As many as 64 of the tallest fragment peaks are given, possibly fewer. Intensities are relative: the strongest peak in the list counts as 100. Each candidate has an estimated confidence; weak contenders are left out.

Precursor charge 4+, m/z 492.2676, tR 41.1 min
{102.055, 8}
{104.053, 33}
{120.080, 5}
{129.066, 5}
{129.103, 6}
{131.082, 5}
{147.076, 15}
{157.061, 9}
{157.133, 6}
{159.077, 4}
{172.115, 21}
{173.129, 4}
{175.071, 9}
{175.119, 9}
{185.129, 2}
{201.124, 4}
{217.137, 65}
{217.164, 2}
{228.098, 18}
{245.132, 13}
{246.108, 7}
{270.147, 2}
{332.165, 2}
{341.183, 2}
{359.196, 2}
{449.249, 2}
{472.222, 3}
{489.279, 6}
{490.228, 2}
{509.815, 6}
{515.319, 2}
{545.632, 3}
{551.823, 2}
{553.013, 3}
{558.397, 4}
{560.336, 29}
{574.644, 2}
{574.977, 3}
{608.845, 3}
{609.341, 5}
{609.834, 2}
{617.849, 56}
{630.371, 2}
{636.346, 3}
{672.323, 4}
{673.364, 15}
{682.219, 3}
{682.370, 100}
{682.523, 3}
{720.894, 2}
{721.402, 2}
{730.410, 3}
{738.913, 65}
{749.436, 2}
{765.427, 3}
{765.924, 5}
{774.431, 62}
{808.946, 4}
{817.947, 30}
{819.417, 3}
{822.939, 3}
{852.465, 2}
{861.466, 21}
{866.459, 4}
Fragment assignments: 175.12 y1 +R, 489.28 y4 +GKE, 636.35 y5 +F, 749.44 y6 +L, 509.82 y8(2+) +LR, 560.34 y9(2+) +T, 617.85 y10(2+) +D, 682.37 y11(2+) +E, 738.91 y12(2+) +L, 774.43 y13(2+) +A, 817.95 y14(2+) +S, 545.63 y14(3+), 861.47 y15(2+) +S, 574.64 y15(3+), 245.13 b2 +ML, 332.17 b3 +S, 490.23 b5 +SA, 551.82 y9-NH3(2+), 608.85 y10-H2O(2+), 609.34 y10-NH3(2+), 673.36 y11-H2O(2+), 765.43 y13-H2O(2+), 765.92 y13-NH3(2+), 808.95 y14-H2O(2+), 852.47 y15-H2O(2+), 472.22 b5-H2O, 822.94 b15-H2O(2+), 217.14 a2, 131.08 int. SA-CO, 147.08 int. SS-CO, 157.06 int. SS-H2O, 157.13 int. AL-CO, 159.08 int. SA, 173.13 int. LS-CO, 175.07 int. SS, 185.13 int. AL, 201.12 int. LS, 228.10 int. SSA-H2O, 246.11 int. SSA, 102.06 imm E, 104.05 imm M, 120.08 imm F, 574.98 y15(3+) M+1
Possible identities: {"MLSSALEDTLRLFGKER": "99%"}
Elemental formula: C85H144N24O27S
Monoisotopic mass: 1965.0353 Da
Mass error: +3.0 ppm
Share of listed intensity explained: 89%
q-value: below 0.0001
Source protein: DNA 3'-5' helicase (Amuc_1075, B2UR16)
Precursor neutral mass: 1965.041 Da

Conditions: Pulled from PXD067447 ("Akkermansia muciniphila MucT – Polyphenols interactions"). The origin of the sample is Akkermansia muciniphila ATCC BAA-835. Proteolytic enzyme: trypsin. Instrument: Orbitrap Exploris 480 (fragmentation by HCD).